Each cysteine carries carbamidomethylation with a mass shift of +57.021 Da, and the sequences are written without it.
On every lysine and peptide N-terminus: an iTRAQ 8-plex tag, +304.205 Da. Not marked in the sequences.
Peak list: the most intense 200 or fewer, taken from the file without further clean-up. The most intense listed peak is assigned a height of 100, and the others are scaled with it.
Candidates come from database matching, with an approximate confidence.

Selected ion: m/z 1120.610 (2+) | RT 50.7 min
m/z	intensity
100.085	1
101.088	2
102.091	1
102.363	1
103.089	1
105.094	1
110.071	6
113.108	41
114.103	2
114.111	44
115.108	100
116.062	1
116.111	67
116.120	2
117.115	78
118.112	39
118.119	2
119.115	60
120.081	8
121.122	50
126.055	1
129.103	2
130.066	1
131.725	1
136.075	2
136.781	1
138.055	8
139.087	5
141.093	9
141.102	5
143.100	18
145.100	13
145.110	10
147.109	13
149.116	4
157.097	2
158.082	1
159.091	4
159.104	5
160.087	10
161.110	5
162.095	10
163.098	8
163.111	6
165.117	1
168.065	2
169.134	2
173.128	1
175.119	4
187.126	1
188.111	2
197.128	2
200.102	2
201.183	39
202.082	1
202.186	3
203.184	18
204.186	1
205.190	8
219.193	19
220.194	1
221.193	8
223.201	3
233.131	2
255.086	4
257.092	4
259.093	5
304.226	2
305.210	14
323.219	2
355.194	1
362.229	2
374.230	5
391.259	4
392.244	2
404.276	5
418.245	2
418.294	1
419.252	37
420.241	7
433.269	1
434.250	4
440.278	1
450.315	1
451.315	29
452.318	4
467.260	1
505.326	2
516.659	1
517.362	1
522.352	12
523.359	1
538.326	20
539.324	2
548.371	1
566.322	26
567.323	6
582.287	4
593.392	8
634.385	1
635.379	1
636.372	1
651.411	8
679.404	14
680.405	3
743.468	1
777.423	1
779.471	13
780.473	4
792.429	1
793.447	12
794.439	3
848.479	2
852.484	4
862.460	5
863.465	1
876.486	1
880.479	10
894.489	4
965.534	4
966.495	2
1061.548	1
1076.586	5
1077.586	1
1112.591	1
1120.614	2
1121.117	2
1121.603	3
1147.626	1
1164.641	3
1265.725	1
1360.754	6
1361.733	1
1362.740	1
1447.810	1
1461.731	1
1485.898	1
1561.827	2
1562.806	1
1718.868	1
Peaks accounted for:
m/z 113.108: tag reporter
m/z 114.103: tag reporter
m/z 114.111: tag reporter
m/z 115.108: tag reporter
m/z 116.111: tag reporter
m/z 116.120: tag reporter
m/z 117.115: tag reporter
m/z 118.112: tag reporter
m/z 118.119: tag reporter
m/z 119.115: tag reporter
m/z 121.122: tag reporter
m/z 159.091: immonium W
m/z 169.134: int(PV-CO)
m/z 197.128: int(PV)
m/z 200.102: int(AQ)
m/z 202.082: int(NS)
m/z 305.210: intact tag
m/z 355.194: int(SPVA)
m/z 391.259: a1+
m/z 419.252: b1+
m/z 451.315: y1+
m/z 452.318: y1+ iso1
m/z 467.260: int(PVAQA)
m/z 505.326: y2-NH3+
m/z 522.352: y2+
m/z 523.359: y2+ iso1
m/z 538.326: a2+
m/z 566.322: b2+
m/z 567.323: b2+ iso1
m/z 582.287: int(PVAQAD)
m/z 593.392: y3+
m/z 651.411: a3+
m/z 679.404: b3+
m/z 680.405: b3+ iso1
m/z 779.471: y4+
m/z 780.473: y4+ iso1
m/z 793.447: b4+
m/z 852.484: a5+
m/z 862.460: b5-H2O+
m/z 863.465: b5-H2O+ iso1
m/z 876.486: y5-H2O+
m/z 880.479: b5+
m/z 894.489: y5+
m/z 965.534: y6+
m/z 1076.586: b7+
m/z 1077.586: b7+ iso1
m/z 1120.614: parent++
m/z 1121.117: parent++ iso1
m/z 1147.626: b8+
m/z 1164.641: y8+
m/z 1360.754: y10+
m/z 1447.810: y11+
m/z 1461.731: b11+
m/z 1561.827: y12+
m/z 1718.868: b13+
First choice: NFINSPVAQADWAAK [99%]
Calculated mass: 2239.2211 Da | Explained intensity: 69% | Protein: Myosin-11 (MYH11, P35749) | Location: 19-33 | Precursor neutral mass: 2239.205 Da | Order not shown by the fragments: P6-V7

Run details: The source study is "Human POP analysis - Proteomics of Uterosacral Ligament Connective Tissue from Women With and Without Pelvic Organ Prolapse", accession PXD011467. The sample was obtained from Homo sapiens. Conditions of this sample: material: uterosacral ligament connective tissue. Digestion of the proteins employed trypsin. MS used: Q Exactive.